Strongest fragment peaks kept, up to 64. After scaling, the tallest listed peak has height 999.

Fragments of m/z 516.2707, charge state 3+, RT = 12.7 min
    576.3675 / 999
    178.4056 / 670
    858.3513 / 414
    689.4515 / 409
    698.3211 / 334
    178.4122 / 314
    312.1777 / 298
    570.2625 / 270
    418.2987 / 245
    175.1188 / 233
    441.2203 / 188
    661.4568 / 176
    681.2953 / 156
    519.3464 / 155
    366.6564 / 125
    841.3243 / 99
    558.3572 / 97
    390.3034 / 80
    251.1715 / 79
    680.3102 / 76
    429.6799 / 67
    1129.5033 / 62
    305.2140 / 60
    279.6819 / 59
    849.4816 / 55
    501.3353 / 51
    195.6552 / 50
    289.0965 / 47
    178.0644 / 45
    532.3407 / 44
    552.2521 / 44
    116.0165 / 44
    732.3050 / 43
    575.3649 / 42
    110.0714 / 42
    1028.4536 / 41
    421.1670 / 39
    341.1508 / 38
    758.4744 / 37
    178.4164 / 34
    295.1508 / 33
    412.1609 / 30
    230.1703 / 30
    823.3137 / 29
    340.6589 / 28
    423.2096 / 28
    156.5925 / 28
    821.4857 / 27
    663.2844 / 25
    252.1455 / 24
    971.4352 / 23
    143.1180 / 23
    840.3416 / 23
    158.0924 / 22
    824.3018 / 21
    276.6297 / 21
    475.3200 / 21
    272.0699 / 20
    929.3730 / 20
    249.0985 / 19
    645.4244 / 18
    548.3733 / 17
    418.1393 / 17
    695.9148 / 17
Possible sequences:
1. [TMTpro]-ITGLC[Carbamidomethyl]QEEHR: 99%
Formula: C58[13C]7H108N18[15N]2O21S
Calculated monoisotopic mass: 1545.7894 Da
Mass error: +0.6 ppm
Explained intensity: 73%
Backbone bonds with an ion: 9 of 9
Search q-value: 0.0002
Taxon: Homo sapiens
Neutral mass: 1545.790 Da
Order taken from the database: none
Assignments:
* 110.07 = imm(H)
* 156.59 = y2++
* 158.09 = y1-NH3
* 175.12 = y1
* 276.63 = y4-H2O++
* 289.10 = C[Carbamidomethyl]Q internal
* 295.15 = y2-NH3
* 305.21 = whole tag
* 312.18 = y2
* 340.66 = y5-H2O++
* 341.15 = y5-NH3++
* 390.30 = a1
* 418.14 = C[Carbamidomethyl]QE internal
* 418.30 = b1
* 421.17 = y6-NH3++
* 423.21 = y3-H2O
* 429.68 = y6++
* 441.22 = y3
* 501.34 = b2-H2O
* 519.35 = b2
* 548.37 = a3
* 552.25 = y4-H2O
* 558.36 = b3-H2O
* 570.26 = y4
* 576.37 = b3
* 661.46 = a4
* 680.31 = y5-H2O
* 681.30 = y5-NH3
* 689.45 = b4
* 698.32 = y5
* 821.49 = a5
* 840.34 = y6-H2O
* 841.32 = y6-NH3
* 849.48 = b5
* 858.35 = y6
* 971.44 = y7
* 1028.45 = y8
* 1129.50 = y9

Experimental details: Sample origin: Homo sapiens. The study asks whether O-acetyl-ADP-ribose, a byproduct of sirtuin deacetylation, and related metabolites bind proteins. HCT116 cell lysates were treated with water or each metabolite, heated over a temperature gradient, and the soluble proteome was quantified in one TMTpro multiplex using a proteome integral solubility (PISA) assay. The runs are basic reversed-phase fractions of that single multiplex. Recorded for this sample: strain: HCT116; material: cell lysate; extract: soluble fraction after 48-58 °C heat gradient; multiplexed treatments: water control, O-acetyl-ADP-ribose, ADP-ribose, nicotinamide, NAD, AMP (1 mM each). The proteins were cleaved with trypsin. How were the spectra acquired? On Orbitrap Fusion Lumos, using HCD.